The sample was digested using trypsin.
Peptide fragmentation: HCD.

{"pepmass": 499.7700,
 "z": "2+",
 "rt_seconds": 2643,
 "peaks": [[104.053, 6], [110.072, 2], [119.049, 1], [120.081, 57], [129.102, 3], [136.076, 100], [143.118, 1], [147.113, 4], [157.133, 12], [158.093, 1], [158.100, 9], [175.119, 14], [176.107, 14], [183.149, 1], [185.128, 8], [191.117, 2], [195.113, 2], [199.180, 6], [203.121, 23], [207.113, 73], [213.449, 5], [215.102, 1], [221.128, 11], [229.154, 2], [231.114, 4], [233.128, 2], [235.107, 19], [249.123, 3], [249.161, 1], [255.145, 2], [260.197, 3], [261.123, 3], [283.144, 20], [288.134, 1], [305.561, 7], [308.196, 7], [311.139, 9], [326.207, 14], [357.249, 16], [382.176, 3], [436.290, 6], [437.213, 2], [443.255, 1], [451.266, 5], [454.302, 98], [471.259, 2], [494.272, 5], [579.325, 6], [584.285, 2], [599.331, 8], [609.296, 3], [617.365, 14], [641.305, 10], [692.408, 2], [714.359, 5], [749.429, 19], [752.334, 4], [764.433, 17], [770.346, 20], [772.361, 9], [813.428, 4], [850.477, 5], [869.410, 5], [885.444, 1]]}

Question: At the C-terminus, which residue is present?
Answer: Lysine, i.e. K.

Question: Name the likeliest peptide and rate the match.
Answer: AYFYPPLK (0.99)

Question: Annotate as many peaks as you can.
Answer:
136.076  imm. Y
454.302  y4
207.113  a2
120.081  imm. F
283.144  int. YF-CO
235.107  b2
764.433  y6
357.249  y3
617.365  y5
311.139  int. YF
308.196  int. PPL
436.290  y4-H2O
147.113  y1
129.102  y1-H2O
260.197  y2
261.123  int. YP
382.176  b3
233.128  int. YP-CO
195.113  int. PP
471.259  int. YPPL

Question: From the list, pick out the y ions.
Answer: y1, y2, y3, y4, y5 and y6.

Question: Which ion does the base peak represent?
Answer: mz=136.076; ion=imm. Y; description=the immonium ion of tyrosine